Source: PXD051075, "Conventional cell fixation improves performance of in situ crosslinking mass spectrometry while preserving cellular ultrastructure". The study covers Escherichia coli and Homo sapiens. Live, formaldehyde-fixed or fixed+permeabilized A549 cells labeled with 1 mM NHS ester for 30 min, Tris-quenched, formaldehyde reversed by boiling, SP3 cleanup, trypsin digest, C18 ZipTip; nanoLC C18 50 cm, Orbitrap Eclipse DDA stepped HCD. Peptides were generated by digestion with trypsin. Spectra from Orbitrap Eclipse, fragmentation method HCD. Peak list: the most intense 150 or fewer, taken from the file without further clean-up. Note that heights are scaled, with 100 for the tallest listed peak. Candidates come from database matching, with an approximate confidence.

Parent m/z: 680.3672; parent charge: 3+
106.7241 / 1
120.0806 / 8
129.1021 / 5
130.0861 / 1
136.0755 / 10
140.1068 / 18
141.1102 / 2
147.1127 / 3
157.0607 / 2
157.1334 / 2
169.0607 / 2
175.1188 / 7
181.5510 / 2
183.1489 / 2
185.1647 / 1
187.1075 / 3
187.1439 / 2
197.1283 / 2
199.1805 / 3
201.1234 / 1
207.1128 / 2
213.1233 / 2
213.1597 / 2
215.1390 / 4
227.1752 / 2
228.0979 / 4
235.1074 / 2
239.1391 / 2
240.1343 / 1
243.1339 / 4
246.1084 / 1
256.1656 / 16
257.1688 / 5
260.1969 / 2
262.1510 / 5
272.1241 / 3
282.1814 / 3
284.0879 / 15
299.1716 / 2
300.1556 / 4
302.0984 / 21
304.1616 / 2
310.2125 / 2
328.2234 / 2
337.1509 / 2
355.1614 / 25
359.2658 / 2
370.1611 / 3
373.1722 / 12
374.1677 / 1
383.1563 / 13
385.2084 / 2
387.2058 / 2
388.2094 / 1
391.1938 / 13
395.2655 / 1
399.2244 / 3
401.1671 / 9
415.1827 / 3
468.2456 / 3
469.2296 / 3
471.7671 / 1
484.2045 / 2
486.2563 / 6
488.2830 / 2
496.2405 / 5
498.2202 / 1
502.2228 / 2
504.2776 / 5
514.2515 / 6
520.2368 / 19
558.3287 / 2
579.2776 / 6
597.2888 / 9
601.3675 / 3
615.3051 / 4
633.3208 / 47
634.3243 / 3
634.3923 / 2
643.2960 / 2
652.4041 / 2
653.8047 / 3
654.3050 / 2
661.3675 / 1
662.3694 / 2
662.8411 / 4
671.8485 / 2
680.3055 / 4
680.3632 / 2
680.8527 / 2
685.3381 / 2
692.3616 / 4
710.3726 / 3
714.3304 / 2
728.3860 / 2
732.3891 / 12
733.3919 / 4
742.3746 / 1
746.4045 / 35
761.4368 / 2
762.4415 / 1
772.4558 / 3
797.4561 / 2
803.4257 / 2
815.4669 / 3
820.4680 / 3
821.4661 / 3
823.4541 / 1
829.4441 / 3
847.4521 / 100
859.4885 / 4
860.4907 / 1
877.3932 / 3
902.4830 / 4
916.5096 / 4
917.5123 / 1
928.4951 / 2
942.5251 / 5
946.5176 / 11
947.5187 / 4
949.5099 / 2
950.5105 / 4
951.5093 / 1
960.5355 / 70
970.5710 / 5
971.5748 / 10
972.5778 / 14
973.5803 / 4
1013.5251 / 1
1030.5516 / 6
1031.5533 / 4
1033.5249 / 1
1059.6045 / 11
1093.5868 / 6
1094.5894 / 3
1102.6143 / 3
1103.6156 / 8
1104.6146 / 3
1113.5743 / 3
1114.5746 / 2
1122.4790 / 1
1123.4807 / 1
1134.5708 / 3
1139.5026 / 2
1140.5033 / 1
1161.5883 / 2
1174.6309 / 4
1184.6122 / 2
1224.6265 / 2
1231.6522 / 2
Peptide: EKPLALYMFSSNDK(prop)VIK, 35% / something else, 65%
Measured neutral mass: 2038.080 Da
Interpreted peaks:
ion	m/z
y(1)	147.1127
y(2)	260.1969
y(3)	359.2658
y(6)	772.4558
y(7)	859.4885
y(10)	1224.6265
b(6)	652.4041
b(7)	815.4669
y(1)-H2O	129.1021
y(1)-NH3	130.0861
y(11)-H2O++	685.3381
y(12)-NH3++	742.3746
b(2)-H2O	240.1343
b(6)-H2O	634.3923
b(7)-H2O	797.4561
b(8)-H2O	928.4951
parent+++	680.3632
immonium F	120.0806
immonium Y	136.0755
y(7) isotope	860.4907